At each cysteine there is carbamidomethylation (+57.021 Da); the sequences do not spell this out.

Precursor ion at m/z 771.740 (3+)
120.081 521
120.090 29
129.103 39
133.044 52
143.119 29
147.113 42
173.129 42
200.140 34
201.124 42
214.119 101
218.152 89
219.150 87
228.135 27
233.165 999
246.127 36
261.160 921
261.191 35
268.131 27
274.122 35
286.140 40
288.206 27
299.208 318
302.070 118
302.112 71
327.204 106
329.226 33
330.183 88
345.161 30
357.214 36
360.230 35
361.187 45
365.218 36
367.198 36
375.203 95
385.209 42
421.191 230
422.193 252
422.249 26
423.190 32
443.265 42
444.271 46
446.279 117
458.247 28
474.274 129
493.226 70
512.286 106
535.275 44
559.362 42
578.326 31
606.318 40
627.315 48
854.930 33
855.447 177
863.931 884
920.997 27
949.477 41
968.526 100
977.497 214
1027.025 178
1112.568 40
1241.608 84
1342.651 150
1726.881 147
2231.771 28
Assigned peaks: {"y1": 147.113, "y2": 218.152, "y3": 365.218, "y4": 512.286, "y5": 627.315, "y9": 1112.568, "y10": 1241.608, "y11": 1342.651, "y15": 1726.881, "y15^2": 863.931, "y18^2": 977.497, "y19^2": 1027.025, "b2": 261.160, "b3": 360.230, "b5": 474.274, "y1-H2O": 129.103, "y2-H2O": 200.140, "y2-NH3": 201.124, "y15-H2O^2": 854.930, "a2": 233.165, "a5": 446.279, "int(VGG)": 214.119, "int(GGI)": 228.135, "int(PST-H2O)": 268.131, "int(PST)": 286.140, "int(VGGI)": 327.204, "int(LKD)": 357.214, "int(FVGG)": 361.187, "int(PSTV)": 385.209, "imm. F": 120.081}
Sequence: IFVGGIPSTVTEDELKDFFAK
ID confidence: 99%
PTMs: none | Formula: C108H165N23O33 | Explained intensity: 69% | Backbone bonds with an ion: 12 of 20 | Neutral mass: 2312.198 Da | Order not fixed by the main ion series: I1-F2, P7-V10, D13-K16

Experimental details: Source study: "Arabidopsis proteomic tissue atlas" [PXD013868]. The sample derives from Arabidopsis thaliana. Conditions of this sample: strain: Columbia-0; genotype: wild type. Digestion was done with trypsin. Fragmentation: HCD; instrument: Q Exactive HF.